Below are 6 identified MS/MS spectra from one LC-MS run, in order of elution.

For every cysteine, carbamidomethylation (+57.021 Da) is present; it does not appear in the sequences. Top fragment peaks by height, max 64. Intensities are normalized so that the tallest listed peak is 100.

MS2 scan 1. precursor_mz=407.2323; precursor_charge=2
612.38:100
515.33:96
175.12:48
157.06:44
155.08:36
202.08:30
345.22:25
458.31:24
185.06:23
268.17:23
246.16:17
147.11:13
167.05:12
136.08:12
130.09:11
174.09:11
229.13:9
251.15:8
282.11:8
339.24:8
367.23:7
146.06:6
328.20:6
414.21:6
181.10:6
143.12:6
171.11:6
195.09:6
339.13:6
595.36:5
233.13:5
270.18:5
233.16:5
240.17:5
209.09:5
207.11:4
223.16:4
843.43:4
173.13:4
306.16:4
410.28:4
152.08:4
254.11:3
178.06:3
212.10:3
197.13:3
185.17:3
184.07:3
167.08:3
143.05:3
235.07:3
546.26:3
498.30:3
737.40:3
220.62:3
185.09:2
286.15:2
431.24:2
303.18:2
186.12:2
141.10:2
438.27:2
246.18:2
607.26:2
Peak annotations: y_1 +R = 175.12, y_2 +A = 246.16, y_3 +G = 303.18, y_5 +VL = 515.33, y_6 +P = 612.38, b_3 +GGS = 202.08, y_2-17 = 229.13, y_3-17 = 286.15, y_5-17 = 498.30, y_6-17 = 595.36, b_3-18 = 184.07, a_3 = 174.09, int(LG-28) = 143.12, int(SP-18) = 167.08, int(LG) = 171.11, int(SP) = 185.09, int(PV) = 197.13, int(VLG) = 270.18, int(PVLG) = 367.23, int(PVLGA) = 438.27
Proposed sequence: GGSPVLGAR
Confidence: firm
Matched intensity: 50%; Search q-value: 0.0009

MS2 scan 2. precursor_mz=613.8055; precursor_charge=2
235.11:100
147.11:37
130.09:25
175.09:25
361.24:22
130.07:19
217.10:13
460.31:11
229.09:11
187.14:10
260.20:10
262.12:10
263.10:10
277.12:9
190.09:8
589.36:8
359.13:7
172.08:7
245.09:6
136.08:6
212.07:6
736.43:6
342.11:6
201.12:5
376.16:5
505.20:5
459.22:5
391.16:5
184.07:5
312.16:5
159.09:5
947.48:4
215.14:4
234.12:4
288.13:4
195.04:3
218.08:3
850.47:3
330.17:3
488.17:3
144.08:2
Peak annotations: y_1 +K = 147.11, y_2 +I = 260.20, y_3 +T = 361.24, y_4 +V = 460.31, y_5 +E = 589.36, y_6 +F = 736.43, y_7 +N = 850.47, b_2 +DF = 263.10, y_1-17 = 130.09, y_8-17 = 947.48, b_2-18 = 245.09, b_3-18 = 359.13, a_2 = 235.11, int(TI-28) = 187.14, int(VT) = 201.12, int(TI) = 215.14, int(NN) = 229.09, int(FN-28) = 234.12, int(FN) = 262.12, int(FE) = 277.12, int(EVT-18) = 312.16, int(EVT) = 330.17, int(FNN) = 376.16, int(NFE) = 391.16, int(NNFE) = 505.20
Proposed sequence: DFNNFEVTIK
Confidence: firm
Matched intensity: 73%; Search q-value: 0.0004

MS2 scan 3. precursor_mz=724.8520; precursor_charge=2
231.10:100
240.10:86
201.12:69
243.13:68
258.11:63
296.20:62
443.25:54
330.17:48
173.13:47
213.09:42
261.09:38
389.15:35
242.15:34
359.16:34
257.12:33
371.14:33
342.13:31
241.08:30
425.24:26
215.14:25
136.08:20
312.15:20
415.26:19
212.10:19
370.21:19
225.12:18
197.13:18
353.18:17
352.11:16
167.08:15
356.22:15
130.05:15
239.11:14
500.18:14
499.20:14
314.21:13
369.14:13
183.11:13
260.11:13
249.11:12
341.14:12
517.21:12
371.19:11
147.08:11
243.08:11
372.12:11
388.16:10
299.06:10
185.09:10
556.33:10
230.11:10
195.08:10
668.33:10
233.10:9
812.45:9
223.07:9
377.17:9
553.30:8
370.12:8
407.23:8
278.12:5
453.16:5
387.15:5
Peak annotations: y_2 +ET = 249.11, y_3 +Q = 377.17, b_2 +LS = 201.12, b_3 +L = 314.21, b_4 +E = 443.25, b_5 +I = 556.33, b_7 +QQ = 812.45, y_2-18 = 231.10, y_3-18 = 359.16, b_2-18 = 183.11, b_3-18 = 296.20, b_4-18 = 425.24, a_2 = 173.13, a_4 = 415.26, int(SLE-18) = 312.15, int(SLE) = 330.17, int(EIQ-18) = 353.18, int(LEI) = 356.22, int(EQE-18) = 369.14, int(IQQ) = 370.21, int(QME-18) = 371.14, int(EIQ) = 371.19, int(EQE) = 387.15, int(QQM) = 388.16, int(QME) = 389.15, int(QQME) = 517.21
Proposed sequence: LSLEIQQMEQET
Confidence: firm
Matched intensity: 48%; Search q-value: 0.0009

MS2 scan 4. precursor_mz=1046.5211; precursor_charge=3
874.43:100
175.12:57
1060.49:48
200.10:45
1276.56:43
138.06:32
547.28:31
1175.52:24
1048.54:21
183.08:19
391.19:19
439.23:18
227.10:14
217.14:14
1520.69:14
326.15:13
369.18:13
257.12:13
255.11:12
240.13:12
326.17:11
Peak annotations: y_1 +R = 175.12, y_3 +TD = 391.19, y_5 +GV = 547.28, y_8 +PTE = 874.43, y_10 +GE = 1060.49, y_11 +D = 1175.52, y_12 +T = 1276.56, y_14 +ML = 1520.69, b_2 +AQ = 200.10, b_3 +G = 257.12, b_2-17 = 183.08, b_4-18 = 326.15, b_5-18 = 439.23, int(PE) = 227.10, int(PEV) = 326.17
Proposed sequence: AQGSLPEVSNHASILIMLTDGEPTEGVTDR
Confidence: good
Matched intensity: 82%; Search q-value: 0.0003

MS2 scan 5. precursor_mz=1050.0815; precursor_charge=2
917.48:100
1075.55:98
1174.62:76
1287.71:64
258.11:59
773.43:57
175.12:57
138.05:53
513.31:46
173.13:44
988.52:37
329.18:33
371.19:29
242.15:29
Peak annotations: y_1 +R = 175.12, y_5 = 513.31, y_7 +PY = 773.43, y_9 +GS = 917.48, y_10 +A = 988.52, y_11 +S = 1075.55, y_12 +V = 1174.62, y_13 +L = 1287.71, b_3 +TVQ = 329.18, a_2 = 173.13, int(LQ) = 242.15, int(QE) = 258.11, int(QEL) = 371.19
Proposed sequence: TVQELQLLVSAGSPYPAVAR
Confidence: good
Matched intensity: 93%; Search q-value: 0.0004

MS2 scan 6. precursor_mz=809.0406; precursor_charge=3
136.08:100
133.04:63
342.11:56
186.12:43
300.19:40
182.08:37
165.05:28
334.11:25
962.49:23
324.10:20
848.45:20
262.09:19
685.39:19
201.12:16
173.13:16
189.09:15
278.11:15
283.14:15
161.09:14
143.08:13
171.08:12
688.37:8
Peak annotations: y_1 +Y = 182.08, y_2 +C = 342.11, b_2 +ST = 189.09, b_7 = 685.39, b_8 +Y = 848.45, b_9 +N = 962.49, y_2-18 = 324.10, b_2-18 = 171.08, a_2 = 161.09, int(SL-28) = 173.13, int(GK) = 186.12, int(SL) = 201.12, int(TC) = 262.09, int(YN) = 278.11, int(VSL) = 300.19, int(MSD) = 334.11, int(PTLYNV) = 688.37, C(cam) immonium = 133.04, Y immonium = 136.08
Proposed sequence: STGKPTLYNVSLVMSDMASTCY
Confidence: good
Matched intensity: 91%; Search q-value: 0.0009

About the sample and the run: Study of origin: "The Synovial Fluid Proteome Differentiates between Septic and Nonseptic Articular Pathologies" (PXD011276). The origin of the sample is Equus caballus. Recorded for this sample: material: synovial fluid; health: healthy; collection: post mortem, abattoir; extract: ProteoMiner low-abundance protein enrichment, on-bead tryptic digest. Cleaved with trypsin. Acquisition instrument: Q Exactive.